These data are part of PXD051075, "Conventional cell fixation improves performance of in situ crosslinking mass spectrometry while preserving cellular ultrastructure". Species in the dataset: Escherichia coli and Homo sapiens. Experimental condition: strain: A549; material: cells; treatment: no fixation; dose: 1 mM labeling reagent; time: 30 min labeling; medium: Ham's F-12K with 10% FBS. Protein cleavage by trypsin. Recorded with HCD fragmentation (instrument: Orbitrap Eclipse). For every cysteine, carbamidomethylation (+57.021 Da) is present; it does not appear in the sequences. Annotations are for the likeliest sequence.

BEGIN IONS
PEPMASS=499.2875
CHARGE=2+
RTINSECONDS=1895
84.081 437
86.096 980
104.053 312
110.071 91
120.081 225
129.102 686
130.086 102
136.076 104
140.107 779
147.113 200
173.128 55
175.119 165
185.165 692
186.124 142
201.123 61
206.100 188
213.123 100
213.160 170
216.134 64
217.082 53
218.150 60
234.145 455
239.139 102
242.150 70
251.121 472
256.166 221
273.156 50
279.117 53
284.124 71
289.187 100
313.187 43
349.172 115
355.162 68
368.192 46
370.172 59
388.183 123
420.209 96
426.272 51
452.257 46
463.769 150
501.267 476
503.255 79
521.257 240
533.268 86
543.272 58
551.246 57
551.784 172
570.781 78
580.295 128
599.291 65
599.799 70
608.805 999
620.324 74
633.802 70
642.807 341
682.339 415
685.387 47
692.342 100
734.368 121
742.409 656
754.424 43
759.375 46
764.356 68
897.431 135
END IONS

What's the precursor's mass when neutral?
It comes to 996.560 Da, via (m/z − 1.00728) × 2.

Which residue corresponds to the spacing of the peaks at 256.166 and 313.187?
Difference 57.021, in line with glycine (G) (residue mass 57.021).

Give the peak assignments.
147.113 -> y1 +K, 218.150 -> y2 +A, 289.187 -> y3 +A, 501.267 -> y5 +PD, 685.387 -> y6 +K(prop), 742.409 -> y7 +G, 463.769 -> y8++ +K(prop), 256.166 -> b2 +AK(prop), 313.187 -> b3 +G, 129.102 -> y1-H2O, 130.086 -> y1-NH3, 201.123 -> y2-NH3, 239.139 -> b2-NH3, 84.081 -> K-NH3 immonium

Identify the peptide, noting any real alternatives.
{"AK(prop)GK(prop)PDAAK": 0.90}

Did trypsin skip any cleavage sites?
None.

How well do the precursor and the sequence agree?
Taking 499.2875 as the calculated m/z, the error equals +0.1 ppm.

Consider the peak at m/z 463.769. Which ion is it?
What appears at m/z 463.769 is y8++, namely the last 8 residues (KGKPDAAK), charge 2+.